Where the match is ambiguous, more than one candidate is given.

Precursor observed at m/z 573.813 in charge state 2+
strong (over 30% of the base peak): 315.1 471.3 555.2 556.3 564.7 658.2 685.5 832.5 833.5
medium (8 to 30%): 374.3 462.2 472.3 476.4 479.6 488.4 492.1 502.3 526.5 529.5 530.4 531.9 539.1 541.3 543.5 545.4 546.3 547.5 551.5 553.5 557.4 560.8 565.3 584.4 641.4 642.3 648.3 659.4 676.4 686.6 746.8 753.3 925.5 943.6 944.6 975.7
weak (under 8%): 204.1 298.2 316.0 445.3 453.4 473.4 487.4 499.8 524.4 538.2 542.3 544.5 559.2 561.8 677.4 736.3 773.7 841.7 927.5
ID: NGE[+14.0157]FTIPGIGK (0.60) or NGE[+14.0157]FTIPGLGK (0.30)
Leucine and isoleucine cannot be told apart here.
Peak annotations for the first candidate: 204.1 y2 | 298.2 b3-NH3 | 315.1 b3 | 374.3 y4 | 445.3 b4-NH3 | 462.2 b4 | 471.3 y5 | 472.3 y5 13C | 488.4 y9²⁺ | 546.3 b5-NH3 | 564.7 parent-H2O²⁺ | 584.4 y6 | 676.4 b6 | 677.4 b6 13C | 685.5 y7 | 686.6 y7 13C | 832.5 y8 | 833.5 y8 13C | 925.5 b9-H2O | 943.6 b9 | 944.6 b9 13C

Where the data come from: The biological source of the sample is Granulicella sp. Proteins were digested with trypsin. Acquisition details: instrument LTQ Orbitrap Velos, fragmentation CID. Low-resolution MS/MS; allow 0.5 m/z on fragment masses.